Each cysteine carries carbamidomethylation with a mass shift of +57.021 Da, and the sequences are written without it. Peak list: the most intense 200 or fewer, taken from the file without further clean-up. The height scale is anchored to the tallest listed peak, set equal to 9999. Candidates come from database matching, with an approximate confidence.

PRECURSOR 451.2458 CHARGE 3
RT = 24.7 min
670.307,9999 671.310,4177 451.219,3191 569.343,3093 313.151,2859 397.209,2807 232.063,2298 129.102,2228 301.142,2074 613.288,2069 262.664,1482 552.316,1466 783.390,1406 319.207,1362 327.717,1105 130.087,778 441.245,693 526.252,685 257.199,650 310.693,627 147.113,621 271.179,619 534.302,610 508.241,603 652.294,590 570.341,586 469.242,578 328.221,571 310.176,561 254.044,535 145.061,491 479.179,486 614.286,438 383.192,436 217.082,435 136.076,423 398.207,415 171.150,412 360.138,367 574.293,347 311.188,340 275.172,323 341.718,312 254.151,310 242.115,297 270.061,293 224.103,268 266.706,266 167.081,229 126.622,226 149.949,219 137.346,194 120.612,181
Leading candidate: KKPSGALGSESYK (99%)
Mass error: +0.9 ppm; Intensity explained: 65%; Backbone bonds with an ion: 8 of 12; Taxon: Homo sapiens
What each peak is: 129.102 [b2^2]; 130.087 [y1-NH3]; 136.076 [imm Y]; 145.061 [SG internal]; 147.113 [y1]; 217.082 [SE internal]; 224.103 [PSG-H2O internal]; 242.115 [PSG internal]; 257.199 [b2]; 310.176 [y2]; 313.151 [PSGA internal]; 341.718 [b7^2]; 383.192 [y7-H2O^2]; 397.209 [y3]; 508.241 [y4-H2O]; 526.252 [y4]; 552.316 [b6-NH3]; 569.343 [b6]; 570.341 [b6 iso1]; 613.288 [y5]; 614.286 [y5 iso1]; 652.294 [y6-H2O]; 670.307 [y6]; 671.310 [y6 iso1]; 783.390 [y7]

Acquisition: Species of origin: Homo sapiens. The protein sample was treated with trypsin for digestion. The data were collected using HCD fragmentation.